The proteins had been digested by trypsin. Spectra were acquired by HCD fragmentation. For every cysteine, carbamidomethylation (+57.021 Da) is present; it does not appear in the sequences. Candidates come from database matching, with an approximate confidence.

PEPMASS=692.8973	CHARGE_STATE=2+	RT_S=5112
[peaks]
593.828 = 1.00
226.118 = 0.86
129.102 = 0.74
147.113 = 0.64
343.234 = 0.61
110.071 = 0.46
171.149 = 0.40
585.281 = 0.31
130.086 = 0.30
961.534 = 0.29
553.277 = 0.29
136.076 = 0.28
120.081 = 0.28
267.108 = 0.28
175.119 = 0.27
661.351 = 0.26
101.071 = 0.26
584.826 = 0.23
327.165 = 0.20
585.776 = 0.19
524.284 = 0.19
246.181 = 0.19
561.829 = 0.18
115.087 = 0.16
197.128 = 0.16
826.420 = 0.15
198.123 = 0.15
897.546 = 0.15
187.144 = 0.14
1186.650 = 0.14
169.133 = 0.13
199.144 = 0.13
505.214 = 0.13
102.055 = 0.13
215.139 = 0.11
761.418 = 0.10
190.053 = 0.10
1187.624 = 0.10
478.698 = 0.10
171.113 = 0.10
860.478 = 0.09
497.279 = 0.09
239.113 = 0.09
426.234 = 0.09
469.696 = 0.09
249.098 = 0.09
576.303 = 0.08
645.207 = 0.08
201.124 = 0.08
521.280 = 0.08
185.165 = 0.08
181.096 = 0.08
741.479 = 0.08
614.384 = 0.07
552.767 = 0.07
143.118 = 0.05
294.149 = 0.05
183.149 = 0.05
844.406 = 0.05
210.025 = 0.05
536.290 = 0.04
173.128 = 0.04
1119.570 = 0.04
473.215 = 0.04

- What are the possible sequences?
  VVPQTVM[+15.9949]ATVPVK, 0.99

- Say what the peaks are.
  y11^2+ at 593.828 | y1-H2O at 129.102 | y1 at 147.113 | y3 at 343.234 | a2 at 171.149 | y1-NH3 at 130.086 | y9 at 961.534 | Imm-Q at 101.071 | y11-H2O^2+ at 584.826 | internal PQT at 327.165 | y2 at 246.181 | y11-CH4SO^2+ at 561.829 | y11 at 1186.650 | b2 at 199.144 | y7 at 761.418 | internal VPQT at 426.234 | y6 at 614.384 | y10-H2O^2+ at 536.290

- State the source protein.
  Nuclear factor related to kappa-B-binding protein (NFRKB, Q6P4R8), residues 847 to 859.

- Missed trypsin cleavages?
  No, none.

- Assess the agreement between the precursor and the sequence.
  The theoretical value, m/z 692.8971, yields a relative error of +0.3 ppm.